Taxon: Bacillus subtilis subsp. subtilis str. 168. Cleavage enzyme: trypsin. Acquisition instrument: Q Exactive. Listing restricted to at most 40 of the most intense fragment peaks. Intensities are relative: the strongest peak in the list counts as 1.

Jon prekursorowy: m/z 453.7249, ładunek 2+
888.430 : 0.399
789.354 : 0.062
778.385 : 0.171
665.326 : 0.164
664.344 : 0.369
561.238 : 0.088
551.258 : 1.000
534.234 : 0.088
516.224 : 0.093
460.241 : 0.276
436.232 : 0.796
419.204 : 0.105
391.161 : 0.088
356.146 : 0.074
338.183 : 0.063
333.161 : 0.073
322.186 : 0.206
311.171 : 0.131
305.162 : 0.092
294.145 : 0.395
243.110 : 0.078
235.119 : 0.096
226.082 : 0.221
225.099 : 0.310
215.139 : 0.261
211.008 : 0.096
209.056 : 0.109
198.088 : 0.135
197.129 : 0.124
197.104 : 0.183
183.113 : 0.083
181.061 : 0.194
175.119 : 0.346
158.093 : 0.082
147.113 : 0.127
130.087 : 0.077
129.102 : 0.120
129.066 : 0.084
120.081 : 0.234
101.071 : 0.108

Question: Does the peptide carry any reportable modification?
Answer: No.

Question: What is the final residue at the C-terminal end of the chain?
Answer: Arginine, symbol R.

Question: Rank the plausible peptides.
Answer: QNIDNFR
How sure: 99%

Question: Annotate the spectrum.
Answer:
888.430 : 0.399 [none]
789.354 : 0.062 [none]
778.385 : 0.171 [y6+]
665.326 : 0.164 [none]
664.344 : 0.369 [y5+]
561.238 : 0.088 [none]
551.258 : 1.000 [y4+]
534.234 : 0.088 [y4-NH3+]
516.224 : 0.093 [none]
460.241 : 0.276 [none]
436.232 : 0.796 [y3+]
419.204 : 0.105 [y3-NH3+]
391.161 : 0.088 [none]
356.146 : 0.074 [none]
338.183 : 0.063 [b3-H2O+]
333.161 : 0.073 [none]
322.186 : 0.206 [y2+]
311.171 : 0.131 [none]
305.162 : 0.092 [y2-NH3+]
294.145 : 0.395 [none]
243.110 : 0.078 [b2+]
235.119 : 0.096 [none]
226.082 : 0.221 [b2-NH3+]
225.099 : 0.310 [b2-H2O+]
215.139 : 0.261 [none]
211.008 : 0.096 [none]
209.056 : 0.109 [none]
198.088 : 0.135 [none]
197.129 : 0.124 [none]
197.104 : 0.183 [none]
183.113 : 0.083 [none]
181.061 : 0.194 [none]
175.119 : 0.346 [y1+]
158.093 : 0.082 [y1-NH3+]
147.113 : 0.127 [none]
130.087 : 0.077 [none]
129.102 : 0.120 [none]
129.066 : 0.084 [none]
120.081 : 0.234 [F immonium]
101.071 : 0.108 [a1+]

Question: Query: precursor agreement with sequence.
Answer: The error is -0.3 ppm, given a calculated m/z of 453.7250.

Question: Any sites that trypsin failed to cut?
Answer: None were missed.

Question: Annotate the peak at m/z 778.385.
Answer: Identity of m/z 778.385: y6+ - the last 6 residues (NIDNFR), charge 1+.

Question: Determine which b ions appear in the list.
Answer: b2.